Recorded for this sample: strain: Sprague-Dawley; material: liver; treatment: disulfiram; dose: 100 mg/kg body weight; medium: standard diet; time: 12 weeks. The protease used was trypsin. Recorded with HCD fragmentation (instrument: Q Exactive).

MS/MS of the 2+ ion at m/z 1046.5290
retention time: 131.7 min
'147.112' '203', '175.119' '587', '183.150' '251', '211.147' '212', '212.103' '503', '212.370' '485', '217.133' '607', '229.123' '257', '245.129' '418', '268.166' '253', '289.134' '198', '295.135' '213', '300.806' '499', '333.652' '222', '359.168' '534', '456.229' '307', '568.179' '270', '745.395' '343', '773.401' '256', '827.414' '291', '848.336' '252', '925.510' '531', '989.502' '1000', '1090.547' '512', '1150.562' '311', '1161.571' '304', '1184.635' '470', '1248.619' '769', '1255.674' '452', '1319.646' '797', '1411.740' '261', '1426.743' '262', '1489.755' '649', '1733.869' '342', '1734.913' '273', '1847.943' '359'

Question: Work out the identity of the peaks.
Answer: y1 at 175.119, y9 at 989.502, y10 at 1090.547, y11 at 1161.571, y12 at 1248.619, y13 at 1319.646, y15 at 1489.755, y15²⁺ at 745.395, y17 at 1733.869, y18 at 1847.943, b2 at 245.129, b3 at 359.168, b4 at 456.229, b7 at 773.401, y9-CH4SO at 925.510, b8-NH3 at 827.414, a2 at 217.133, PN internal at 212.103

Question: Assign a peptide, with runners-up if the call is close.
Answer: FPNPFGLASATPATSTPM(ox)IR
Conf.: confident, 99%